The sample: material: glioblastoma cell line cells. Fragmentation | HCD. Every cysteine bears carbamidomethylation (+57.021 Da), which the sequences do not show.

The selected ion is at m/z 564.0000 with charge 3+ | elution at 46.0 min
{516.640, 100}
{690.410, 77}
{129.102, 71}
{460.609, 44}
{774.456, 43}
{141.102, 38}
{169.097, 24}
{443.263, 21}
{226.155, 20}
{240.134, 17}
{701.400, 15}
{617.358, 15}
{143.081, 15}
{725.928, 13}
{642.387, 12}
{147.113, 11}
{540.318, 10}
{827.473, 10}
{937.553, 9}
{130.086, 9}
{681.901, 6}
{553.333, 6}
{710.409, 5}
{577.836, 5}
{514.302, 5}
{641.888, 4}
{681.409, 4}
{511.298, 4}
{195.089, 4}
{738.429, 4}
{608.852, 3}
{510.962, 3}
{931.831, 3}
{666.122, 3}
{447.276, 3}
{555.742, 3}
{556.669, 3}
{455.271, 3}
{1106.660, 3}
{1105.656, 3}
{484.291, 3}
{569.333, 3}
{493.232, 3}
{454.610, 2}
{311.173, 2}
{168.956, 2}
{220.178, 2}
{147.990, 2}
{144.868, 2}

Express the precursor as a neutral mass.
Computed: 1688.978 Da. Method: (m/z − 1.00728) × 3.

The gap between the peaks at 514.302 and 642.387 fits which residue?
Subtraction gives 128.085, which matches the residue mass of lysine (K) (128.095).

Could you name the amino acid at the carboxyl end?
Lysine (K)

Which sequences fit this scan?
1. AAPAPKAQKGQKAPAQK, secure, 99%

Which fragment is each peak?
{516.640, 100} [y15³⁺]
{690.410, 77} [y13²⁺]
{129.102, 71} [y1-H2O]
{460.609, 44} [?]
{774.456, 43} [y15²⁺]
{141.102, 38} [?]
{169.097, 24} [?]
{443.263, 21} [y4]
{226.155, 20} [?]
{240.134, 17} [b3]
{701.400, 15} [?]
{617.358, 15} [?]
{143.081, 15} [b2]
{725.928, 13} [y14²⁺]
{642.387, 12} [y6]
{147.113, 11} [y1]
{540.318, 10} [y16³⁺]
{827.473, 10} [y8]
{937.553, 9} [?]
{130.086, 9} [y1-NH3]
{681.901, 6} [y13-NH3²⁺]
{553.333, 6} [?]
{710.409, 5} [?]
{577.836, 5} [y11²⁺]
{514.302, 5} [y5]
{641.888, 4} [y12²⁺]
{681.409, 4} [?]
{511.298, 4} [?]
{195.089, 4} [?]
{738.429, 4} [?]
{608.852, 3} [?]
{510.962, 3} [?]
{931.831, 3} [?]
{666.122, 3} [?]
{447.276, 3} [?]
{555.742, 3} [?]
{556.669, 3} [?]
{455.271, 3} [?]
{1106.660, 3} [?]
{1105.656, 3} [?]
{484.291, 3} [y14³⁺]
{569.333, 3} [?]
{493.232, 3} [?]
{454.610, 2} [?]
{311.173, 2} [b4]
{168.956, 2} [?]
{220.178, 2} [?]
{147.990, 2} [?]
{144.868, 2} [?]